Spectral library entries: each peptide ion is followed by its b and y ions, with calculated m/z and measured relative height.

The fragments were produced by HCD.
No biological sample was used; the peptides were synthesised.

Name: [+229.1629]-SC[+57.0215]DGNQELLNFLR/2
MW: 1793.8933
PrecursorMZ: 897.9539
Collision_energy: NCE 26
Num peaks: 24
175.12 28 y1
288.20 4 y2
317.20 13 b1
435.27 5 y3
477.23 7 b2
549.31 9 y4
592.26 100 b3
649.28 2 b4
662.40 6 y5
763.32 6 b5
775.48 18 y6
891.38 6 b6
904.53 4 y7
1020.43 17 b7
1032.58 3 y8
1133.51 9 b8
1146.63 2 y9
1203.65 52 y10
1246.59 9 b9
1318.68 4 y11
1360.64 6 b10
1478.71 5 y12
1507.70 3 b11
1620.79 7 b12

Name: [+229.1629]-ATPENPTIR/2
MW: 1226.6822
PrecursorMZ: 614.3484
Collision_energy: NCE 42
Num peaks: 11
175.12 100 y1
288.20 16 y2
301.21 73 b1
402.26 87 b2
486.30 26 y4
600.35 68 y5
628.35 63 b4
742.39 99 b5
826.44 61 y7
927.49 19 y8
940.49 10 b7

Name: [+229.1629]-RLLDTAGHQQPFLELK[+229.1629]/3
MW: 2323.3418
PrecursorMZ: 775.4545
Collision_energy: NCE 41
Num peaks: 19
364.24 15 b4(2+)
376.28 100 y1
386.27 14 b1
450.28 5 b6(2+)
478.79 14 b7(2+)
489.36 47 y2
547.32 31 b8(2+)
611.35 20 b9(2+)
618.40 31 y3
675.38 12 b10(2+)
727.47 38 b4
731.49 20 y4
828.51 5 b5
878.55 12 y5
899.55 8 b6
956.57 42 b7
975.61 24 y6
1093.63 12 b8
1221.69 5 b9

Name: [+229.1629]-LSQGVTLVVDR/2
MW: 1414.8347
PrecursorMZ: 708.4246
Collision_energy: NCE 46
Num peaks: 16
175.12 100 y1
290.15 7 y2
343.25 33 b1
389.21 6 y3
430.29 16 b2
488.28 5 y4
558.34 17 b3
601.37 5 y5
615.37 46 b4
702.41 4 y6
714.43 24 b5
815.48 26 b6
858.50 5 y8
928.57 5 b7
986.56 2 y9
1073.59 7 y10

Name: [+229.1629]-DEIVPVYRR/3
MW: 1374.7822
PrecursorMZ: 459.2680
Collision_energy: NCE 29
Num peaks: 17
175.12 30 y1
247.65 3 y3(2+)
331.22 2 y2
345.20 10 b1
345.71 100 y5(2+)
395.24 9 y6(2+)
451.78 10 y7(2+)
474.24 67 b2
494.28 14 y3
516.30 27 y8(2+)
587.32 99 b3
593.35 7 y4
601.34 15 b8(2+)
686.39 36 b4
690.40 42 y5
789.47 1 y6
882.51 2 b6

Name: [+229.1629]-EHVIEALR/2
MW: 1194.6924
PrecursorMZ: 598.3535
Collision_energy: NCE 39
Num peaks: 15
175.12 100 y1
288.20 6 y2
354.72 20 b4(2+)
359.21 42 b1
359.24 28 y3
419.24 56 b5(2+)
454.76 21 b6(2+)
488.28 9 y4
496.27 83 b2
595.34 77 b3
601.37 29 y5
700.44 23 y6
708.42 25 b4
837.47 100 b5
908.50 37 b6

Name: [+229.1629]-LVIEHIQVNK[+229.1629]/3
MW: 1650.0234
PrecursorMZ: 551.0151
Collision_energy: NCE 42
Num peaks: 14
343.25 39 b1
376.28 30 y1
411.26 76 b5(2+)
442.32 61 b2
467.80 4 b6(2+)
484.30 1 y6(2+)
490.32 46 y2
531.83 3 b7(2+)
555.41 41 b3
589.39 30 y3
684.45 100 b4
717.45 21 y4
821.51 11 b5
830.53 6 y5

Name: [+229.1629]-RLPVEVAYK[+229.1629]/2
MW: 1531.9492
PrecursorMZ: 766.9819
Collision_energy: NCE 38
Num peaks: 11
376.28 100 y1
386.27 77 b1
499.36 20 b2
539.34 35 y2
610.38 34 y3
709.44 24 y4
824.52 23 b5
838.49 12 y5
994.62 12 b7
1034.61 51 y7
1147.69 19 y8

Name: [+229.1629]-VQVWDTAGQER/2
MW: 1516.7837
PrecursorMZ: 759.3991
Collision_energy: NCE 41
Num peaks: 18
175.12 71 y1
304.16 8 y2
329.24 73 b1
432.22 5 y3
457.30 100 b2
489.24 9 y4
556.37 52 b3
560.28 15 y5
661.33 91 y6
742.44 10 b4
776.35 13 y7
857.47 37 b5
958.52 9 b6
962.43 15 y8
1029.56 4 b7
1061.50 9 y9
1086.58 3 b8
1189.56 9 y10

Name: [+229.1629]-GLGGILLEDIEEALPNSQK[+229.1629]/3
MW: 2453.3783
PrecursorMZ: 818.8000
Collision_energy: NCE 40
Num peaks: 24
287.19 3 b1
376.28 25 y1
400.28 6 b2
401.73 10 y5(2+)
457.30 4 b3
458.28 1 y6(2+)
504.33 10 y2
514.32 17 b4
591.37 21 y3
627.40 62 b5
705.41 17 y4
740.49 88 b6
802.46 100 y5
853.57 27 b7
915.55 10 y6
982.61 18 b8
986.58 4 y7
1097.64 77 b9
1115.63 2 y8
1210.72 8 b10
1244.67 2 y9
1339.77 5 b11
1468.81 4 b12
1539.85 3 b13